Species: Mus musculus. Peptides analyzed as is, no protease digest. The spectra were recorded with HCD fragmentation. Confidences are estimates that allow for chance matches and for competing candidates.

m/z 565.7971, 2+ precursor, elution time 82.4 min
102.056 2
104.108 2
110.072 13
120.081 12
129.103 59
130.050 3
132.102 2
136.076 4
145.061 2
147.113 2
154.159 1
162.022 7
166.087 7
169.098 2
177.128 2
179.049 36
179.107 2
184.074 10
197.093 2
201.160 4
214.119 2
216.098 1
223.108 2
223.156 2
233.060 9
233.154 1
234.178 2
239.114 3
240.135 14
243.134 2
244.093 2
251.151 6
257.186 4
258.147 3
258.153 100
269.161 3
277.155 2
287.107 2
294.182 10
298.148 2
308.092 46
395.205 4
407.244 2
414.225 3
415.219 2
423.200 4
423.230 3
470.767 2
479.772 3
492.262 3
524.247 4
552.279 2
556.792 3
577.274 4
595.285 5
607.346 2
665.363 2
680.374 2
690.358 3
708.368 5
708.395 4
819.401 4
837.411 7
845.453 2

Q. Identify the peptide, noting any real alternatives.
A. GDLHTALEKF - 99%

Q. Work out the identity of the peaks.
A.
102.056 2 immonium E
104.108 2 ?
110.072 13 immonium H
120.081 12 immonium F
129.103 59 ?
130.050 3 ?
132.102 2 ?
136.076 4 ?
145.061 2 a2
147.113 2 ?
154.159 1 ?
162.022 7 ?
166.087 7 y1
169.098 2 ?
177.128 2 ?
179.049 36 ?
179.107 2 ?
184.074 10 ?
197.093 2 ?
201.160 4 ?
214.119 2 ?
216.098 1 ?
223.108 2 ?
223.156 2 ?
233.060 9 ?
233.154 1 ?
234.178 2 ?
239.114 3 ?
240.135 14 ?
243.134 2 ?
244.093 2 ?
251.151 6 ?
257.186 4 ?
258.147 3 a3
258.153 100 ?
269.161 3 ?
277.155 2 y2-NH3
287.107 2 ?
294.182 10 y2
298.148 2 b6++
308.092 46 ?
395.205 4 a4
407.244 2 ?
414.225 3 y7-H2O++
415.219 2 internal TALE
423.200 4 b4
423.230 3 ?
470.767 2 y8-H2O++
479.772 3 y8++
492.262 3 ?
524.247 4 b5
552.279 2 ?
556.792 3 p-H2O++
577.274 4 b6-H2O
595.285 5 b6
607.346 2 y5
665.363 2 ?
680.374 2 a7
690.358 3 b7-H2O
708.368 5 b7
708.395 4 y6
819.401 4 b8-H2O
837.411 7 b8
845.453 2 y7

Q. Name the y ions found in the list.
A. y1, y2, y5, y6, y7 and y8.

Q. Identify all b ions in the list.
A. b4, b5, b6, b7 and b8.

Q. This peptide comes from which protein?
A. Tetratricopeptide repeat protein 36 (Ttc36, Q8VBW8), residues 62 to 71.